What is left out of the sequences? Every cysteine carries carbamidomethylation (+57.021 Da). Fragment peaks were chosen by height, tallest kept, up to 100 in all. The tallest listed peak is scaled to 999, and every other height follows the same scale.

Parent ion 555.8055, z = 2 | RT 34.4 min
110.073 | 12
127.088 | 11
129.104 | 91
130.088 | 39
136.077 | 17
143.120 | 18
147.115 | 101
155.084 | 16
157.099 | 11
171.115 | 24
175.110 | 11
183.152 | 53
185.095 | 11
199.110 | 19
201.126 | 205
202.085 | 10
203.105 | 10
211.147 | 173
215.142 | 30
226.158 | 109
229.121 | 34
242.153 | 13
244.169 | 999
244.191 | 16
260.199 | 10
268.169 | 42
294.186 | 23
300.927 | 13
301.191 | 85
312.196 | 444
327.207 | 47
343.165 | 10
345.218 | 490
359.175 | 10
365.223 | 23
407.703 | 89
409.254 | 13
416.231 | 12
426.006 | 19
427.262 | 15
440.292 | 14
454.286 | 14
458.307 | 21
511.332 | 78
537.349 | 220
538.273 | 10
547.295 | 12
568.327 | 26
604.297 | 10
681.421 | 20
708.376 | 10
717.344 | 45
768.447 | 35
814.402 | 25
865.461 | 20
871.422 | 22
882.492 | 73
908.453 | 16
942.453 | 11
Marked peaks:
- y1, 147.115
- y2, 260.199
- y4, 454.286
- y5, 568.327
- y7, 768.447
- y8, 882.492
- b2, 229.121
- b3, 343.165
- y1-H2O, 129.104
- y1-NH3, 130.088
- y8-NH3, 865.461
- a2, 201.126
- precursor-NH3²⁺, 547.295
- imm. H, 110.073
Leading candidate: DINSLNGHLK
Estimated confidence: 0.85
Next best: none of these (0.15)
Chemical formula: C47H79N15O16 | Error: +12.2 ppm | Intensity explained: 17% | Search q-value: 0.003 | Protein: Small ribosomal subunit protein uS15 (rpsO, A0A1D2JQP6) | Position in protein: 35-44 | Precursor neutral mass: 1109.596 Da | Specificity: one end was not made by the enzyme

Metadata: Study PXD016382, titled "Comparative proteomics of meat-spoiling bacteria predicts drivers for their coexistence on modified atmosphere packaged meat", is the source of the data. Experimental condition: material: bacterial cells; medium: meat simulation medium; time: exponential growth phase. Digestion protease: trypsin. Instrument: Q Exactive HF-X; fragmentation: HCD.